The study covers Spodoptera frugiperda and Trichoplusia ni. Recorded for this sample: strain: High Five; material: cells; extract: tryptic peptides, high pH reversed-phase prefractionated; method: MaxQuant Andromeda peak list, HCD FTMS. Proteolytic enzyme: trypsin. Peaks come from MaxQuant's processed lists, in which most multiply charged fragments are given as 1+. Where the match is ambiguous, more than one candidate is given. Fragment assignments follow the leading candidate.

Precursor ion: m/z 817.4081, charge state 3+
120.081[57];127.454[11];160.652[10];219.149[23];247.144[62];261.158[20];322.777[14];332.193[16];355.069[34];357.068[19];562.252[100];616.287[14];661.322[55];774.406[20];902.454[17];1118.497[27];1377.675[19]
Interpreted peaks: y5 at 562.252, b2 at 247.144, immonium F at 120.081, y6 at 661.322, b11 at 1118.497, a2 at 219.149, y7 at 774.406, y2 at 261.158, y8 at 902.454, y3 at 332.193
Assignment: VFISSADDGPELFAVQLVN[Deamidated]DANK - probable
PTMs: deamidation on N19
Theoretical neutral mass: 2449.2013 Da
Explained intensity: 76%
Backbone bonds with an ion: 8 of 22
Protein's organism: Trichoplusia ni
Neutral mass: 2449.202 Da